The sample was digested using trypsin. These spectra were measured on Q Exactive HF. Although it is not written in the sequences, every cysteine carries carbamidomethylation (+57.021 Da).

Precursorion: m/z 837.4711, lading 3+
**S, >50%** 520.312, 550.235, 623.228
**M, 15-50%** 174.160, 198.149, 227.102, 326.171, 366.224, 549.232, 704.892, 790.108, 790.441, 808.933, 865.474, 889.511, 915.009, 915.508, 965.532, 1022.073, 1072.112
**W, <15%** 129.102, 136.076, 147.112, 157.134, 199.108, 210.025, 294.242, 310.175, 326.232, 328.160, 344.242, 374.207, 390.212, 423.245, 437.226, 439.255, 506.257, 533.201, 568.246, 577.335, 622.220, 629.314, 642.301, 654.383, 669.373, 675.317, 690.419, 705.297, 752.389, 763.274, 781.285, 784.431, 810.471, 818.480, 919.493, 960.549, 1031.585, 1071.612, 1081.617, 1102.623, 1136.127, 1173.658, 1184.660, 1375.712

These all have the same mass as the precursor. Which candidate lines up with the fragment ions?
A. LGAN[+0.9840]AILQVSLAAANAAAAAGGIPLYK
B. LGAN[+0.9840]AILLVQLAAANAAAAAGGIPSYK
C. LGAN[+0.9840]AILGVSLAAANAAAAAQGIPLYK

The answer is C. The b and y ion matches total 11 for A, 4 for B and 13 for C.

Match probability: 90%
Interpreted peaks:
520.31	y4
889.51	y8
1031.59	y10
690.42	y6
1102.62	y11
129.10	y1-H2O
960.55	y9
310.18	y2
810.47	b9
136.08	imm Y
818.48	y7
654.38	b7
1173.66	y12
1081.62	b12
147.11	y1